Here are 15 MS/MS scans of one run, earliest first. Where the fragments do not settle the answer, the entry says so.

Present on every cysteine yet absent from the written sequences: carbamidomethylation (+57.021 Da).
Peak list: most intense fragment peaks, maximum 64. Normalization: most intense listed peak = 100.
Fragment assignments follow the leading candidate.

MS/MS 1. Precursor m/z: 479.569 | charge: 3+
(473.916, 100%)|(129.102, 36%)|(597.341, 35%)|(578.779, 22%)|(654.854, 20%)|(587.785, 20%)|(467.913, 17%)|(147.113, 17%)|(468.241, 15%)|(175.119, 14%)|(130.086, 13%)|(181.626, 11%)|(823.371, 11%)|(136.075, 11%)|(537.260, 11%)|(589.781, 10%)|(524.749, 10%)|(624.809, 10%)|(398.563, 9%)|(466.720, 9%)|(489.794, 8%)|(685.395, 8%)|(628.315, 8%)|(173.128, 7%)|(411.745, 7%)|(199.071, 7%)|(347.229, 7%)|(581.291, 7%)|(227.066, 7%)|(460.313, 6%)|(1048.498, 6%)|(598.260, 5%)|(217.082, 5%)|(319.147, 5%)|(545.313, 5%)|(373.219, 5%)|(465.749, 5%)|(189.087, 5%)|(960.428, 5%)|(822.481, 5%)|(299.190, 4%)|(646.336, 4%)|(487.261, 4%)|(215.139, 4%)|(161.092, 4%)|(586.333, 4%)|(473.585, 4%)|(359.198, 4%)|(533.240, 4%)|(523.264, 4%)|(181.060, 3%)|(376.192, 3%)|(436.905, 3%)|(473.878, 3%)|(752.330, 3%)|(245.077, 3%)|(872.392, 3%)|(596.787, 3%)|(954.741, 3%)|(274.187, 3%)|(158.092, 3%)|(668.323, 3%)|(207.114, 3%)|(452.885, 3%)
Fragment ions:
y1-NH3 158.092
a2 161.092
y1 175.119
b2 189.087
y6^2 359.198
y3 373.219
y9^2 524.749
y10^2 581.291
y11^2 624.809
y12^2 668.323
y9 1048.498
First choice: TSSLTDDSKEPTR (prob. 90%)

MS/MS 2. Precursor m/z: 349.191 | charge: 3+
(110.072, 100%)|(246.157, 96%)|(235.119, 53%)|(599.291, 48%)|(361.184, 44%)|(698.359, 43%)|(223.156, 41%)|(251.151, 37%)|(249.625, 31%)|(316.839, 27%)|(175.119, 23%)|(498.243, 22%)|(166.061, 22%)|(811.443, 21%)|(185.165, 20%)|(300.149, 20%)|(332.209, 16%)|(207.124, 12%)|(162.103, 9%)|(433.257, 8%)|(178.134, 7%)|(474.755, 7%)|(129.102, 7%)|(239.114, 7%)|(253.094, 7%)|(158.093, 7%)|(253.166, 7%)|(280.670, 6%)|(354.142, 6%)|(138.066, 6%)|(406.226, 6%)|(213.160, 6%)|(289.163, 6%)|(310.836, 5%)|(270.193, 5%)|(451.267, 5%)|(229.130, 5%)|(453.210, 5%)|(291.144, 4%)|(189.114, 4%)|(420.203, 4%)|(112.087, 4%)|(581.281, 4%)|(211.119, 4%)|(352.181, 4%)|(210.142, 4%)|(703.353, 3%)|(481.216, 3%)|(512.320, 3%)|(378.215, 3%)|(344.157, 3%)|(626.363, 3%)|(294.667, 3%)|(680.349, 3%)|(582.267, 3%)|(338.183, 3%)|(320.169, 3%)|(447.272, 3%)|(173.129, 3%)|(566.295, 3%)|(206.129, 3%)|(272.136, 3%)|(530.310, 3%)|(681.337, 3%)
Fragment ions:
R-NH3 immonium 112.087
y1-NH3 158.093
y1 175.119
b2-NH3 253.166
b2 270.193
y2-NH3 272.136
y2 289.163
y3 420.203
b4 512.320
b5 626.363
First choice: LRIENMNR (prob. 90%)

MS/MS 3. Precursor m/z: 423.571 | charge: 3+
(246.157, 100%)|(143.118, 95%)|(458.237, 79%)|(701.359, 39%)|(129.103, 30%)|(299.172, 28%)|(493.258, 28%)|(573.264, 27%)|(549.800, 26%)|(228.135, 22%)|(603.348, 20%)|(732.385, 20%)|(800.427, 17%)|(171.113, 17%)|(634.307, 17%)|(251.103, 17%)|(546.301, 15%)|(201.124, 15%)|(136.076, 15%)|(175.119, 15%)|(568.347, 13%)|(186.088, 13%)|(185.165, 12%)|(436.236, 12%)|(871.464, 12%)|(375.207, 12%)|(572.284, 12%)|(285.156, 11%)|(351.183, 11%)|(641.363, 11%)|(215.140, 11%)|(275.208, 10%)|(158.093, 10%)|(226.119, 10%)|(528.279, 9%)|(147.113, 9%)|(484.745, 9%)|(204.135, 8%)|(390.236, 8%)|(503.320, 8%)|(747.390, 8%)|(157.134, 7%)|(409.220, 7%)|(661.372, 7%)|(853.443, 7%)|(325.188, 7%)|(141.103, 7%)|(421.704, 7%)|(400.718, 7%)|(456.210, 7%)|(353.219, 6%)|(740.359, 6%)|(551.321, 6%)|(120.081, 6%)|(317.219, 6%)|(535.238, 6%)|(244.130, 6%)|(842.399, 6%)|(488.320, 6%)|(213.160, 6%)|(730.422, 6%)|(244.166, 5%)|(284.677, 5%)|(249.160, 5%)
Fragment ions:
a2 143.118
y1-NH3 158.093
b2 171.113
y1 175.119
internal NA 186.088
internal IN 228.135
internal KD 244.130
y2 246.157
internal NAV 285.156
internal INA 299.172
y6^2 351.183
y7^2 400.718
y8^2 436.236
internal KDPD 456.210
y4 458.237
y9-NH3^2 484.745
y9^2 493.258
y10^2 549.800
b6-NH3 551.321
b6 568.347
y5 573.264
y6 701.359
y7 800.427
y8 871.464
First choice: GIINAVKDPDAR (prob. 99%)

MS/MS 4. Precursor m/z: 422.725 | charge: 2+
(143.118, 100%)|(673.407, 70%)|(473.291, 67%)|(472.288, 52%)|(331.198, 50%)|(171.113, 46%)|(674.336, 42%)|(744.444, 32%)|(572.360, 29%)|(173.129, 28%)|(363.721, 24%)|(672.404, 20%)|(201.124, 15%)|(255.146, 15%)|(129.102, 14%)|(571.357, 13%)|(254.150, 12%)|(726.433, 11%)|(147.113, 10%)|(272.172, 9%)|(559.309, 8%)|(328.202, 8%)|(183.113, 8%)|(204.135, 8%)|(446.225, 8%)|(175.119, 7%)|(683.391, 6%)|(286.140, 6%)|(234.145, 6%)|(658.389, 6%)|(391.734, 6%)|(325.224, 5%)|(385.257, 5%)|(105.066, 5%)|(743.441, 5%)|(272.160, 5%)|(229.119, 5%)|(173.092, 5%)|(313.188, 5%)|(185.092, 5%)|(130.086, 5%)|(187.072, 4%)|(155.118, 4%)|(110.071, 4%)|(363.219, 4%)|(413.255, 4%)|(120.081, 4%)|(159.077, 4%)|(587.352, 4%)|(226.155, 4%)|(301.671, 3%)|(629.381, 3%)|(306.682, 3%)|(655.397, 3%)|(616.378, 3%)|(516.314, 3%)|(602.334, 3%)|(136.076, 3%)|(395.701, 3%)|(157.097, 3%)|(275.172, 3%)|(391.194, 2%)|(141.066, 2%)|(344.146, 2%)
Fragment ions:
y1-H2O 129.102
y1-NH3 130.086
a2 143.118
y1 147.113
b2 171.113
y2 234.145
b3 286.140
y3-H2O 313.188
y3 331.198
internal DLD 344.146
y4 446.225
y5 559.309
y6 674.336
First choice: GLDLDPSK (prob. 99%)

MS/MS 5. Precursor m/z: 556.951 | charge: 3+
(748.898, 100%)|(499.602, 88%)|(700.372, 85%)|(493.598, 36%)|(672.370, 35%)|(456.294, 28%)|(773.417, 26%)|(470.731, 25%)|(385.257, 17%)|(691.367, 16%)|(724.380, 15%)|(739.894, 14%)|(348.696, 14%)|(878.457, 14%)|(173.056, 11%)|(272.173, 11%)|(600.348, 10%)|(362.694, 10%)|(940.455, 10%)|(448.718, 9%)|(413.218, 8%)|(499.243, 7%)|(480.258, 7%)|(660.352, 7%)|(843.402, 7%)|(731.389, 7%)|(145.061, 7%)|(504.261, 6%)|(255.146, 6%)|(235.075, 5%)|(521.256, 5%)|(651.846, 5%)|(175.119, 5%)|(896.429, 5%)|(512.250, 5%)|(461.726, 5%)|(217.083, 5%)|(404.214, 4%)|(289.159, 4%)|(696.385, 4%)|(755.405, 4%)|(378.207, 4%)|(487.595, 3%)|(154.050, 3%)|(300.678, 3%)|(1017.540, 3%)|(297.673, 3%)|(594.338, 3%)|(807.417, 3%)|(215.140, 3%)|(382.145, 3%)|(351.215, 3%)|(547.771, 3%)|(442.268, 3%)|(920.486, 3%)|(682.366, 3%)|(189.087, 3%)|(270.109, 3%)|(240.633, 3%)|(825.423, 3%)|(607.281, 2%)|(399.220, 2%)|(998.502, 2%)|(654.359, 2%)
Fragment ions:
a2 145.061
b2 173.056
y1 175.119
internal TD-CO 189.087
internal TD 217.083
y2-NH3 255.146
b3 270.109
y2 272.173
internal PPR 351.215
y7-H2O^2 378.207
y3 385.257
b8^2 448.718
y4 456.294
internal PPRE 480.258
b9^2 499.243
y13^3 499.602
b11^2 607.281
y11^2 651.846
y6-H2O 654.359
y6 672.370
y12-H2O^2 691.367
y12^2 700.372
internal PPREPF 724.380
y13-H2O^2 739.894
y13^2 748.898
y7-H2O 755.405
y7 773.417
b8 896.429
y8 920.486
y9 1017.540
First choice: GDPPREPFTDTALPR (prob. 99%)

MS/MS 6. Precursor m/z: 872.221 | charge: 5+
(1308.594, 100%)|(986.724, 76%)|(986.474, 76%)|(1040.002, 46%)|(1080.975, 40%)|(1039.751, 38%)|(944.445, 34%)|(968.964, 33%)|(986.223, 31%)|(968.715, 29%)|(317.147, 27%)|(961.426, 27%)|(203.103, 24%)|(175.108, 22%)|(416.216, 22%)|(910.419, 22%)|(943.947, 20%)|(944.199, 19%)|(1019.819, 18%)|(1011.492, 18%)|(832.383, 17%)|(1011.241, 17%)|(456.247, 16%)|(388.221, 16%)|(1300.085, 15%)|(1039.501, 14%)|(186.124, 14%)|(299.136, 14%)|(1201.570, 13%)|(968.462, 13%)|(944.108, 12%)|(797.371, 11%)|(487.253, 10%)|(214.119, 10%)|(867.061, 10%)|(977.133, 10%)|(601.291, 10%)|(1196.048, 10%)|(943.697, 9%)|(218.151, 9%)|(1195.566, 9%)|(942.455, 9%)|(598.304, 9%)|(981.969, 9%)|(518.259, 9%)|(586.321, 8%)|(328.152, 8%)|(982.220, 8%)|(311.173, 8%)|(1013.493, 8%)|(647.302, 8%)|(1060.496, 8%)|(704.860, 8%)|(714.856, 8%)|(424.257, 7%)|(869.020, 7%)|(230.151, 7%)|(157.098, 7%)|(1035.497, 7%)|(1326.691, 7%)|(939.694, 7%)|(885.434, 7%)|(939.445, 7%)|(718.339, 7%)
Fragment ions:
internal VG 157.098
a2 175.108
internal NV-CO 186.124
b2 203.103
internal NV 214.119
y2 218.151
internal TK 230.151
b3-H2O 299.136
b3 317.147
internal PET 328.152
a4 388.221
b4 416.216
internal PETK 456.247
b5 487.253
y5 518.259
b6 586.321
b11^2 601.291
y6 647.302
b14^2 714.856
y7 718.339
y21^3 797.371
y8 832.383
y16^2 910.419
y25^3 944.108
y25^3 M+1 944.445
y9 961.426
y26^3 977.133
y28^3 1019.819
y10 1060.496
y19^2 1080.975
b11 1201.570
y23-NH3^2 1300.085
y23^2 1308.594
First choice: TTNVAVEENKDVGAVTIPETKPEDVKEECNVENAENGEAK (prob. 99%)

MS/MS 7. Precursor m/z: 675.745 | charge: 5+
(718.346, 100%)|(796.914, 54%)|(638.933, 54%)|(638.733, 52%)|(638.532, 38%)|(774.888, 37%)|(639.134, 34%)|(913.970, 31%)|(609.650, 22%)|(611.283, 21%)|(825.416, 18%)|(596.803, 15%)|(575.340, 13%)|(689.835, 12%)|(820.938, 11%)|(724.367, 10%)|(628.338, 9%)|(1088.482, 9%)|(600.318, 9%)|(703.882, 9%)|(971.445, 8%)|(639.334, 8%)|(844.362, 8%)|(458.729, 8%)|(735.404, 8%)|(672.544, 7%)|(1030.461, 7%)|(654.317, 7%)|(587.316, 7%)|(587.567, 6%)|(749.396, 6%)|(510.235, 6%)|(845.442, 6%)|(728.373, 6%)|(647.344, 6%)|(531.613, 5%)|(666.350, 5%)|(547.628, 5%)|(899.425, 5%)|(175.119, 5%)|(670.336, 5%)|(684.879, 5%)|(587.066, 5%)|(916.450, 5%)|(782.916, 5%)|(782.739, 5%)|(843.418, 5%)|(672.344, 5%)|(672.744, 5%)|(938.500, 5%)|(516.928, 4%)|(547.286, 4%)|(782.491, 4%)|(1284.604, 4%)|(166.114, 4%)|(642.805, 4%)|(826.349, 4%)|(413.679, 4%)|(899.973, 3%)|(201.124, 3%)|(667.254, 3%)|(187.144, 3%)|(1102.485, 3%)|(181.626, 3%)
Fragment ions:
y2^2 166.114
y1 175.119
y7^2 458.729
y13^3 516.928
b14^3 531.613
y9^2 596.803
b16^3 609.650
y27^5 638.532
y27^5 M+1 638.733
y27^5 M+2 638.933
y27^5 M+3 639.134
b17^3 647.344
y10^2 654.317
b18^3 666.350
precursor-NH3^5 672.344
precursor-NH3^5 M+1 672.544
precursor-NH3^5 M+2 672.744
y11^2 689.835
y5 718.346
b20^3 728.373
y19^3 749.396
y13^2 774.888
b14^2 796.914
y14^2 843.418
b15^2 845.442
y7-NH3 899.425
b16^2 913.970
y7 916.450
b9 1030.461
First choice: ADFREPNAEVPRPIPHIGADYIPTEEERR (prob. 99%)

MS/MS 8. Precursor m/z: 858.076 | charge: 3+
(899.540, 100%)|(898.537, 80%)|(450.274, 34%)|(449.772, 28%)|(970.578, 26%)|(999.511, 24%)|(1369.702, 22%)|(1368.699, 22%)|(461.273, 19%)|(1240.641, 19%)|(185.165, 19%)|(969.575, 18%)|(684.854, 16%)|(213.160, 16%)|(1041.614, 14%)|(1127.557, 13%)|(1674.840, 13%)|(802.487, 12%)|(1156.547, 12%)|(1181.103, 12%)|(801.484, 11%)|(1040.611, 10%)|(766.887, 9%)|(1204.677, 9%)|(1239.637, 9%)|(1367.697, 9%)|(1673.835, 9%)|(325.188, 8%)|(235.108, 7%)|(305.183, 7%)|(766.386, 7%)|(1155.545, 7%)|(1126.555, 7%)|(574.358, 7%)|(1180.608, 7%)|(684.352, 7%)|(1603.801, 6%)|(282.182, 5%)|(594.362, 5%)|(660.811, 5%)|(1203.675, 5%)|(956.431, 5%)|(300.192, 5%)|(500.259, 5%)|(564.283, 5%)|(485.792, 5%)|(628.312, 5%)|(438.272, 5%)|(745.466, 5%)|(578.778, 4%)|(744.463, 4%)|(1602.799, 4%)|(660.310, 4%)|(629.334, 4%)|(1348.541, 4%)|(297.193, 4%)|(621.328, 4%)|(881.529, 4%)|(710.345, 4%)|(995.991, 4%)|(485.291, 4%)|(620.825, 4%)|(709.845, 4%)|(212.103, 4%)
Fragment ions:
y8^2 500.259
y8 999.511
First choice: MAEQQDLETDADLLPEQEDLIR (prob. 60%)

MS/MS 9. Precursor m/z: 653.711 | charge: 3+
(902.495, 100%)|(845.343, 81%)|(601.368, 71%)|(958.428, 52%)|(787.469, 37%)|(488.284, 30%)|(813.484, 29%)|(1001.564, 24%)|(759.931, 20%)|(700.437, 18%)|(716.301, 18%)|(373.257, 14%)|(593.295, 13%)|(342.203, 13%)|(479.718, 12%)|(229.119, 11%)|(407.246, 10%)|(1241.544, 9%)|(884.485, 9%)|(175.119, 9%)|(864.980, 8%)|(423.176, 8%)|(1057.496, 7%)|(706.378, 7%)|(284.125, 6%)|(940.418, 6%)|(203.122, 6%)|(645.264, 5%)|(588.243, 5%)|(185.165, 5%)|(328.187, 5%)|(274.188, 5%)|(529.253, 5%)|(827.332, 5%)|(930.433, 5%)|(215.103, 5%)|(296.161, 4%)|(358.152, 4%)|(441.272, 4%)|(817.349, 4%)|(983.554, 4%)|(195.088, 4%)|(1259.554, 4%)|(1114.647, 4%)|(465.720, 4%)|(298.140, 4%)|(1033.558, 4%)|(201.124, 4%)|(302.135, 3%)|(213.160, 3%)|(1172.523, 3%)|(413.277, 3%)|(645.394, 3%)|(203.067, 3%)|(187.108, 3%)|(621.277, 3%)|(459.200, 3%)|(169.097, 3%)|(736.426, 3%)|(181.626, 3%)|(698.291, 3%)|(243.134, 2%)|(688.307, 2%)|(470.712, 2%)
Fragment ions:
a2 201.124
b2 229.119
b3 342.203
y8^2 407.246
a4 413.277
b4 441.272
y6 645.394
b7 736.426
y15^2 759.931
y8 813.484
b10 1033.558
First choice: VELVPPTPAEIPAAIQSVK (prob. 90%)
Likely co-fragmented peptide: GHYTEGAELVDSVLDVVR (3+), giving y1 175.119, b2 195.088, y2 274.188, b3 358.152, y3 373.257, b4 459.200, y4 488.284, b5 588.243, y5 601.368, b6 645.264, y6 700.437, b7 716.301, y7 787.469, b8 845.343, y8 902.495, b9 958.428, y9 1001.564, b10 1057.496, y10 1114.647, b11 1172.523, b12 1259.554

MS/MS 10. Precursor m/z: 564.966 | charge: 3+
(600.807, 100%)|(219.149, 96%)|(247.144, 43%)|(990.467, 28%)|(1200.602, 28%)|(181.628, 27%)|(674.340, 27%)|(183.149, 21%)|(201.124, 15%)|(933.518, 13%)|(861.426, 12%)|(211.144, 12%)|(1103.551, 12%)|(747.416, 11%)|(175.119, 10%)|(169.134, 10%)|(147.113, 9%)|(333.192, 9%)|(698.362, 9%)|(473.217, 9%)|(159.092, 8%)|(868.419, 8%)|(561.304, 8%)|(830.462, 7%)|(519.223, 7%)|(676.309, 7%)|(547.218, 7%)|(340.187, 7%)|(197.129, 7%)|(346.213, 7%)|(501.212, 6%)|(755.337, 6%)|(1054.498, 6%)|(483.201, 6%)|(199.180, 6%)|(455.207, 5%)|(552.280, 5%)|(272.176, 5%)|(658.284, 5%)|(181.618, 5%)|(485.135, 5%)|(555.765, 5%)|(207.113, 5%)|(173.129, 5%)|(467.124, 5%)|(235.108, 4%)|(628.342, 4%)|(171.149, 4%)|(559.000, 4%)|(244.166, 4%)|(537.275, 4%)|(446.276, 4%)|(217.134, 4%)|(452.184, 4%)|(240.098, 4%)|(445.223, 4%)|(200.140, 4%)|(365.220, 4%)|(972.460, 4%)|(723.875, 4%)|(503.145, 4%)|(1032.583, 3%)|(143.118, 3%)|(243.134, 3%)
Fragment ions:
y1 147.113
W immonium 159.092
internal PI-CO 183.149
internal PI 211.144
a2 219.149
internal IE 243.134
b2 247.144
y2 333.192
internal PIE 340.187
b3 346.213
y3 446.276
y8^2 552.280
y4 561.304
y9^2 600.807
y10^2 674.340
y5 698.362
y11^2 723.875
internal PIEYHD 755.337
y6 861.426
y7-H2O 972.460
y7 990.467
y8 1103.551
y9 1200.602
First choice: FVVFPIEYHDIWK (prob. 99%)

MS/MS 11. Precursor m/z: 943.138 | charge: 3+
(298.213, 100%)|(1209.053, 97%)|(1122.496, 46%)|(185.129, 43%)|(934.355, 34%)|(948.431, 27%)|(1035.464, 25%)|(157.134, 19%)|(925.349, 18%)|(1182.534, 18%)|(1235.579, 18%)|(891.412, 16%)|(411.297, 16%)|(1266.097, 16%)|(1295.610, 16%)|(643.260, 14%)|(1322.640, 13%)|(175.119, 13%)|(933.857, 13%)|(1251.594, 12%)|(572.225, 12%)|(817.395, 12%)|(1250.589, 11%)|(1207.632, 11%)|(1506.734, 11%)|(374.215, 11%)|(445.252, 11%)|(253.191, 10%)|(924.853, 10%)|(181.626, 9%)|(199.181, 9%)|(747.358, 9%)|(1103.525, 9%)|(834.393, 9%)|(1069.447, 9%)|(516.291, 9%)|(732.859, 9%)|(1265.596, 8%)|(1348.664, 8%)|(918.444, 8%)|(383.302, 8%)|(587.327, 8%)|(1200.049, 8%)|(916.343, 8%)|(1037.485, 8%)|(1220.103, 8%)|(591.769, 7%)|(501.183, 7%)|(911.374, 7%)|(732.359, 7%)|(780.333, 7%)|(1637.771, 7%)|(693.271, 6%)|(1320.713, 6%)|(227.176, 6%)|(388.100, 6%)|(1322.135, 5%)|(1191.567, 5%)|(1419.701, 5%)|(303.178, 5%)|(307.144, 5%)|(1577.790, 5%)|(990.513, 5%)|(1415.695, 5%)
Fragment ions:
a2 157.134
y1 175.119
b2 185.129
internal IL-CO 199.181
internal IL 227.176
b3 298.213
y2 303.178
y3 374.215
a4 383.302
b4 411.297
y4 445.252
y5 516.291
y6 587.327
y7 747.358
y8 834.393
y9 891.412
y10 948.431
y11 1035.464
y21^2 1037.485
y12 1122.496
y24-H2O^2 1200.049
y24^2 1209.053
y13 1235.579
y25^2 1265.596
y25^2 M+1 1266.097
y26^2 1322.135
y26^2 M+1 1322.640
y14 1348.664
y15 1419.701
y16 1506.734
y17 1637.771
First choice: AILLPMDLDAHMSALLSSGGSCAAAAQR (prob. 99%)

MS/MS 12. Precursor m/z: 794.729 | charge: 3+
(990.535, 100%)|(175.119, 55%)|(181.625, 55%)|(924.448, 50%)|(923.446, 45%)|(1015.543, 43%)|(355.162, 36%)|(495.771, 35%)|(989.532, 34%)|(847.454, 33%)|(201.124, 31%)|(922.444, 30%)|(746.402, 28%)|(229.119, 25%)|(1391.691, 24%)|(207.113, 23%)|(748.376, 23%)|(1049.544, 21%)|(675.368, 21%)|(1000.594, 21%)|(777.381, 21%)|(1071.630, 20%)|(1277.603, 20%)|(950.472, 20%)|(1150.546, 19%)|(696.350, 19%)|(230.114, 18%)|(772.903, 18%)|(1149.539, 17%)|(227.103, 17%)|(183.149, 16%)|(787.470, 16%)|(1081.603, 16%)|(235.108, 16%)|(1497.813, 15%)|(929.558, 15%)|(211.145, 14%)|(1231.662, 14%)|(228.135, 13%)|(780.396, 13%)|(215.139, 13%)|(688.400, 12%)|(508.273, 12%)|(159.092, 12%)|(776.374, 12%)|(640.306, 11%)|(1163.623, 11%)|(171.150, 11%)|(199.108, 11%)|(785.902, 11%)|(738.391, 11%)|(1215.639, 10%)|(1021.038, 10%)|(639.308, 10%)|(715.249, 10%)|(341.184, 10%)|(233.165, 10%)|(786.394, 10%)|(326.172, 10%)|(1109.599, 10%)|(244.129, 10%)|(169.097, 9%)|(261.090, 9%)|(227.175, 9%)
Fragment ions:
a2 207.113
b2 235.108
y10^2 508.273
y6 675.368
b7 746.402
y8 847.454
y17-NH3^2 923.446
y10 1015.543
First choice: AYTSPLIDMFNNPATAAQSLEK (prob. 60%)

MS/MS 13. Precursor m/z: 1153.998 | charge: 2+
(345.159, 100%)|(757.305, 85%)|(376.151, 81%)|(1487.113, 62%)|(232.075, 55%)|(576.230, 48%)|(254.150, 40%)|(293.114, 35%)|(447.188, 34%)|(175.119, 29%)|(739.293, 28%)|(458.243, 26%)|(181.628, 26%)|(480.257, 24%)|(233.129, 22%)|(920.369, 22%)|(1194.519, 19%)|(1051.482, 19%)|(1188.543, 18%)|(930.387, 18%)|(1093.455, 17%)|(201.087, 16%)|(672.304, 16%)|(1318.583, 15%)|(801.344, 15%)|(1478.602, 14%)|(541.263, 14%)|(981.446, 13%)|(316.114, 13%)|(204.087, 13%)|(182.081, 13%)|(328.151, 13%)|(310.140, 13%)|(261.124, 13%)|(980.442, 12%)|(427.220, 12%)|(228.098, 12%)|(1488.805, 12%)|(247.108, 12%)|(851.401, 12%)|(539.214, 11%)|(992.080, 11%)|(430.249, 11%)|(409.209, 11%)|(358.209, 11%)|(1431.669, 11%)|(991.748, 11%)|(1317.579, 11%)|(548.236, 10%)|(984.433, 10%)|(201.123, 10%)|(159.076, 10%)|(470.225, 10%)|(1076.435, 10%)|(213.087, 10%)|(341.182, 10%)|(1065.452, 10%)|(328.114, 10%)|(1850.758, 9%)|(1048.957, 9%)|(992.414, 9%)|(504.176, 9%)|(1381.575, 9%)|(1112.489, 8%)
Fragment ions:
y1 182.081
b2 232.075
y2-H2O 293.114
internal PET-H2O 310.140
internal DAE 316.114
internal PET 328.151
b3 345.159
internal PYD 376.151
internal PETV 427.220
a4 430.249
internal PYDA 447.188
b4 458.243
internal NMEE 504.176
internal YPYD 539.214
internal PETVN 541.263
internal PYDAE 576.230
internal PETVNM 672.304
y6-H2O 739.293
y6 757.305
y7 920.369
First choice: ACLLPETVNMEEYPYDAEY (prob. 90%)
Likely co-fragmented peptide: LSGTEPDDEEYQEFEEMLEHAEGAQDFASR (3+), giving y1 175.119, b2 201.123, y4 480.257, y8 851.401, y9 980.442, y10 1051.482, y11 1188.543, y12 1317.579

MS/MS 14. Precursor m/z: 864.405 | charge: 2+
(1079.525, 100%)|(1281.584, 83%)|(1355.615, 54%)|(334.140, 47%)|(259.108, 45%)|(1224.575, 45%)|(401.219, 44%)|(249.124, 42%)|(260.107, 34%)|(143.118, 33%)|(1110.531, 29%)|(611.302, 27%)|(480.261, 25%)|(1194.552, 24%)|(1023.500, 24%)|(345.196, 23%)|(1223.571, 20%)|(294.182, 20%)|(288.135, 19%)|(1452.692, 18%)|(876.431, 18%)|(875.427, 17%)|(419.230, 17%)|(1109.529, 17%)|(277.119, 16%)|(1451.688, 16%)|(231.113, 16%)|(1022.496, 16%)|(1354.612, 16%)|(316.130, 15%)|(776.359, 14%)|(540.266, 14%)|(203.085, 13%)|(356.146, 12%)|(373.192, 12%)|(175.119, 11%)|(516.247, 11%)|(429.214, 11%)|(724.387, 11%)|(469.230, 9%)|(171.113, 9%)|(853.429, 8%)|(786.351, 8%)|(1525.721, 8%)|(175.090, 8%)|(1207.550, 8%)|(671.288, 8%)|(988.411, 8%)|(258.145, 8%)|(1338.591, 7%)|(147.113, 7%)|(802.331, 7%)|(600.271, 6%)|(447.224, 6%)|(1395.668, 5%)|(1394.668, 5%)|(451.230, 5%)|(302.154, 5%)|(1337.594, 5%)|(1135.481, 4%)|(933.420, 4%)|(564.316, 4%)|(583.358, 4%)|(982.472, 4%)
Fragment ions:
internal GI-CO 143.118
y1 147.113
internal GI 171.113
a2 249.124
internal GIS 258.145
b2-H2O 259.108
b2 277.119
y2 294.182
b3-H2O 316.130
b3 334.140
internal PEE 356.146
a4 419.230
b4-H2O 429.214
b4 447.224
internal PEEI 469.230
y3 480.261
b5-H2O 516.247
y8^2 540.266
internal PEEIM 600.271
y4 611.302
y5 724.387
internal PEEIMW 786.351
y6 853.429
y7 982.472
y8 1079.525
y9 1194.552
y10 1281.584
y11 1394.668
y11 M+1 1395.668
y12 1451.688
y12 M+1 1452.692
First choice: EFGISDPEEIMWFK (prob. 99%)

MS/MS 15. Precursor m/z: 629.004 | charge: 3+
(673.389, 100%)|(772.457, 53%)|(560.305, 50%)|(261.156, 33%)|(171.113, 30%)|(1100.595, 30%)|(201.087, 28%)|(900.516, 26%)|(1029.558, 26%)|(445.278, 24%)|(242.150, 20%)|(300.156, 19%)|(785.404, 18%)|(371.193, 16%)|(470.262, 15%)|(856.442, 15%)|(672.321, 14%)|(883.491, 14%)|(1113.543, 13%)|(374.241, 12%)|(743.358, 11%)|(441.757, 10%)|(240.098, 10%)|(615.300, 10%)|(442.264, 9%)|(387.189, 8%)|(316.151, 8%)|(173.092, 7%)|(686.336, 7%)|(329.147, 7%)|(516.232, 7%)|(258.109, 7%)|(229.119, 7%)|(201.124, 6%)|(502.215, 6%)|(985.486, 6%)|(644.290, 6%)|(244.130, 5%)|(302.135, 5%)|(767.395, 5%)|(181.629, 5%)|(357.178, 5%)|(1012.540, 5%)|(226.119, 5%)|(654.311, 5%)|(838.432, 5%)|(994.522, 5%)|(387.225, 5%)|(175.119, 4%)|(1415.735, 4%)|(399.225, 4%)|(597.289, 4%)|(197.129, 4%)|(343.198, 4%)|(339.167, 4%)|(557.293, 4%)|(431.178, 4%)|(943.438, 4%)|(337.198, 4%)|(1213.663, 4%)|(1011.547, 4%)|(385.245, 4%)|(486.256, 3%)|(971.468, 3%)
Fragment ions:
b2 171.113
internal AE-CO 173.092
internal AE 201.087
internal EV-CO 201.124
internal EV 229.119
internal EQ-H2O 240.098
b3 242.150
y2-NH3 244.130
internal EQ 258.109
y2 261.156
internal AEV 300.156
internal VSD 302.135
internal EVS 316.151
internal AEQ 329.147
y6^2 337.198
internal EQV-H2O 339.167
a4 343.198
internal EQV 357.178
b4 371.193
y3 374.241
internal AEVS 387.189
internal VLDA 399.225
internal EVSD 431.178
y8-H2O^2 441.757
a5 442.264
y4 445.278
b5 470.262
b6 557.293
y5 560.305
b7-H2O 654.311
b7 672.321
y6 673.389
b8-H2O 767.395
y7 772.457
b8 785.404
b9-H2O 838.432
b9 856.442
y8-NH3 883.491
y8 900.516
b10 985.486
y9-H2O 1011.547
y9-NH3 1012.540
y9 1029.558
y10 1100.595
b11 1113.543
y13 1415.735
First choice: GLAEVSDIAEQVLDAINK (prob. 99%)

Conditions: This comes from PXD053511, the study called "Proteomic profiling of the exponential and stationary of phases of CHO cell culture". Sample origin: Cricetulus griseus. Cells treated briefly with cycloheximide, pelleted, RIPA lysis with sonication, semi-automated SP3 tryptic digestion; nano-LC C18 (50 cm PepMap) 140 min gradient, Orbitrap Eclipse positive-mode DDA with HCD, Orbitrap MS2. Recorded for this sample: strain: CHO-K1GS (non-antibody producing); material: cell pellet; medium: CD FortiCHO with 4 mM L-glutamine; treatment: cycloheximide before harvest; dose: 100 µg/ml for 5 min; time: 96 h (exponential phase). Enzyme used for proteolysis: trypsin. Spectra from Orbitrap Eclipse, fragmentation method HCD.